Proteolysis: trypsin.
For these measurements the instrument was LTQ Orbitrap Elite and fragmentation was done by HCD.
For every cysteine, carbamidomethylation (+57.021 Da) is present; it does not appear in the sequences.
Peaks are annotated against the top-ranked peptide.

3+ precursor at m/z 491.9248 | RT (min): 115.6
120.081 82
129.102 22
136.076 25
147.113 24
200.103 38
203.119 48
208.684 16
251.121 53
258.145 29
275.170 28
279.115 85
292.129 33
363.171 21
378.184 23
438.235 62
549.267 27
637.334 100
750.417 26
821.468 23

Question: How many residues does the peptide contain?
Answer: Residues: 12.

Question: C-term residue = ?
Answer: Lysine (K)

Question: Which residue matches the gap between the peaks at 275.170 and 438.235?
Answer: Between the peaks lies a gap of 163.065, matching tyrosine (Y), for which the residue mass is 163.063.

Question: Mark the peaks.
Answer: {"147.113": "y1 +K", "275.170": "y2 +Q", "438.235": "y3 +Y", "637.334": "y5 +AQ", "750.417": "y6 +L", "821.468": "y7 +A", "279.115": "b2 +FM", "378.184": "b3 +V", "129.102": "y1-H2O", "258.145": "y2-NH3", "549.267": "y4-NH3", "251.121": "a2", "200.103": "int(QA)", "292.129": "int(QY)", "120.081": "Imm-F", "136.076": "Imm-Y"}

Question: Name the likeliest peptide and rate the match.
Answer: FMVFQALAQYQK
Confidence: 0.99

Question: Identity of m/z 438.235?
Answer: mz=438.235; ion=y3; description=the last 3 residues (YQK), charge 1+